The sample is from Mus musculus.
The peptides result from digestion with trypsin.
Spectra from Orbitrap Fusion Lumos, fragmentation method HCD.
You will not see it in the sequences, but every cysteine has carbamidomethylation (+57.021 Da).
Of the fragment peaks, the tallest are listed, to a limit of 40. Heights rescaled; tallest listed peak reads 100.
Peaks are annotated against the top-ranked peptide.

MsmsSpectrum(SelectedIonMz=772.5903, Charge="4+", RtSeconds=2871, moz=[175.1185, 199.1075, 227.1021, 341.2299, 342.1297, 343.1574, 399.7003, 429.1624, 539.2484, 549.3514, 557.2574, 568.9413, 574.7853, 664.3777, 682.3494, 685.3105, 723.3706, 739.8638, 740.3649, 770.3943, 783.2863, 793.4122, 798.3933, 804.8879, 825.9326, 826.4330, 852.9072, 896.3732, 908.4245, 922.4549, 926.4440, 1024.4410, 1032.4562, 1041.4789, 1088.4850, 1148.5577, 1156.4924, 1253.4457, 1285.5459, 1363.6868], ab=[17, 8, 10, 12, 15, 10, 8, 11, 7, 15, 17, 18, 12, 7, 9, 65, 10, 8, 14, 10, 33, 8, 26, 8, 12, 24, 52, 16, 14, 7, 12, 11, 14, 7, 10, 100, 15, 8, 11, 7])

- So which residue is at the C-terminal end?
  R, arginine.

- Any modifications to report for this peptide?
  Yes, this peptide carries phosphorylation on S4.

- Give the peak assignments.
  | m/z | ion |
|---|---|
| 175.12 | y(1)+ |
| 199.11 | internal EP-CO |
| 227.10 | internal EP |
| 341.23 | b(3)+ |
| 342.13 | internal DEP |
| 343.16 | b(6)-H3PO4++ |
| 399.70 | b(7)-H3PO4++ |
| 429.16 | internal PEDS |
| 549.35 | y(4)+ |
| 557.26 | internal PEDSK |
| 568.94 | y(14)+++ |
| 574.79 | y(9)++ |
| 664.38 | y(5)+ |
| 682.35 | y(11)++ |
| 685.31 | b(6)-H3PO4+ |
| 739.86 | y(12)++ |
| 740.36 | y(12)++ 13C |
| 783.29 | b(6)+ |
| 798.39 | b(7)-H3PO4+ |
| 852.91 | y(14)++ |
| 896.37 | b(7)+ |
| 908.42 | y(15)-H2O++ |
| 922.45 | y(7)+ |
| 926.44 | b(8)-H3PO4+ |
| 1032.46 | y(17)++ |
| 1041.48 | b(9)-H3PO4+ |
| 1148.56 | y(9)+ |
| 1285.55 | b(11)-H3PO4+ |
| 1363.69 | y(11)+ |

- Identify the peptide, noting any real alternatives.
  RAIS(+79.97)CDLQDDEPEDSKPEEEDVFKR (prob. 99%)